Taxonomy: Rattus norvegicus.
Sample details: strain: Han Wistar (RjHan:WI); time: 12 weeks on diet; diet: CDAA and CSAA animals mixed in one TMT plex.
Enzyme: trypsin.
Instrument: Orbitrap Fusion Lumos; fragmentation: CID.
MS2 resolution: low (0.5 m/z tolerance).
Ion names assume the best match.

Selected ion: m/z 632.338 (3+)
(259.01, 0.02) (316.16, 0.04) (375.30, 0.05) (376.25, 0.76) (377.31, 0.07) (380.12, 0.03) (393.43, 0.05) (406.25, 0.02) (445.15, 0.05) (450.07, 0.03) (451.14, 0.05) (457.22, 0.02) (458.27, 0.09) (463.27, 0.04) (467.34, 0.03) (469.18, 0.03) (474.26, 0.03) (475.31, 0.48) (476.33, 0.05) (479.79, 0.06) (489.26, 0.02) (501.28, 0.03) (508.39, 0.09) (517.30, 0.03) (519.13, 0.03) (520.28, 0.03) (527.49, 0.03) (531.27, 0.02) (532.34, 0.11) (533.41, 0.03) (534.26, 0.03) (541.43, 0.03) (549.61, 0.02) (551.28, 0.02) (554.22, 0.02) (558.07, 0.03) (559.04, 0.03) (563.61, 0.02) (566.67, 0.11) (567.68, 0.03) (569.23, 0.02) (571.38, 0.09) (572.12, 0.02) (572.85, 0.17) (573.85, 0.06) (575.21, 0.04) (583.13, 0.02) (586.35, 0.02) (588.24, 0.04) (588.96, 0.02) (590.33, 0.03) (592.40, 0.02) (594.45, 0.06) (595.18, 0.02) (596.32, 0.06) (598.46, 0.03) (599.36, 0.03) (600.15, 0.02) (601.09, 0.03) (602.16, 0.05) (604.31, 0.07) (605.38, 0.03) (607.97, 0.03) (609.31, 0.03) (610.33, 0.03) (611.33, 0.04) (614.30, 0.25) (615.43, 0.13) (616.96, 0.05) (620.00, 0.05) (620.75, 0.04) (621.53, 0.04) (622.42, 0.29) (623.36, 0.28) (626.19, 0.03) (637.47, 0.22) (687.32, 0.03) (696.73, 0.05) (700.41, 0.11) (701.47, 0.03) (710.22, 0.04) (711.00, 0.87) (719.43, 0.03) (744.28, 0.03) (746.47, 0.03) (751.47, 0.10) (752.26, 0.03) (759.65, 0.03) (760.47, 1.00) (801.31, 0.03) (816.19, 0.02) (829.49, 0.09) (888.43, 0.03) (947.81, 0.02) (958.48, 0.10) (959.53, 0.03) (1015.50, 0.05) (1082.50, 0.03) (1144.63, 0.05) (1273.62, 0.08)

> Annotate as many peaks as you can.
376.25 y1 +K(tmt), 475.31 y2 +V, 622.42 y3 +F, 751.47 y4 +E, 719.43 y10 2+, 458.27 b1 +(tmt)-K(succ), 571.38 b2 +L, 700.41 b3 +E, 829.49 b4 +E, 958.48 b5 +E, 479.79 b5 2+, 1015.50 b6 +G, 508.39 b6 2+, 1144.63 b7 +E, 572.85 b7 2+, 1273.62 b8 +E, 637.47 b8 2+, 711.00 b9 2+ +F, 760.47 b10 2+ +V, 377.31 y1 isotope, 476.33 y2 isotope, 701.47 b3 isotope, 959.53 b5 isotope

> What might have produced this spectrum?
(tmt)-K(succ)LEEEGEEFVK(tmt)
Posterior probability: 90%
Other possibilities: none in contention

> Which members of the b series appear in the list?
b1, b2, b3, b4, b5, b6, b7, b8, b9 and b10.